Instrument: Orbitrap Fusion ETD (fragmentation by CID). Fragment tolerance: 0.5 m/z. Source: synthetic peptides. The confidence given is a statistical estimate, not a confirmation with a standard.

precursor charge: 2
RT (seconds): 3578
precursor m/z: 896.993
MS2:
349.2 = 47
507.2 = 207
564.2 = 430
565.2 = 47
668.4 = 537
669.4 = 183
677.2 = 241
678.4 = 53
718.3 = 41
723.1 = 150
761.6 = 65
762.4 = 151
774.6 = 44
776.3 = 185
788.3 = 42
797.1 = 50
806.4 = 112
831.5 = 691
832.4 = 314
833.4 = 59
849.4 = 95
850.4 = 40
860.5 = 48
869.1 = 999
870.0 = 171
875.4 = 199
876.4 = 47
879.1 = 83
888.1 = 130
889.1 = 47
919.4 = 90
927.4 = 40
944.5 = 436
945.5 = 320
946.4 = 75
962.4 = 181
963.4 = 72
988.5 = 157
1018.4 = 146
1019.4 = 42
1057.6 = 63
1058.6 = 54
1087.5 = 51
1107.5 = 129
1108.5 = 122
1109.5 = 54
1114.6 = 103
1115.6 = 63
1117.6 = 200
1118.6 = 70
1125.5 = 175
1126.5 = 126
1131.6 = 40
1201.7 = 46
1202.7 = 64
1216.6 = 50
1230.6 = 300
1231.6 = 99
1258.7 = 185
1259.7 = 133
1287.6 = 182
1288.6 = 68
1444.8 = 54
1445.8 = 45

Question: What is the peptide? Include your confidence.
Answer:
#1 NSFWGSGLLYPVALLR (0.99)

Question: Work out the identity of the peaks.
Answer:
349.2 b3
507.2 a4
564.2 a5
668.4 y6
669.4 y6 13C
718.3 b7-H2O
723.1 y13^2
831.5 y7
832.4 y7 13C
849.4 b8
850.4 b8 13C
888.1 parent-H2O^2
944.5 y8
945.5 y8 13C
962.4 b9
963.4 b9 13C
1057.6 y9
1058.6 y9 13C
1107.5 b10-H2O
1114.6 y10
1115.6 y10 13C
1125.5 b10
1126.5 b10 13C
1201.7 y11
1258.7 y12
1259.7 y12 13C
1444.8 y13
1445.8 y13 13C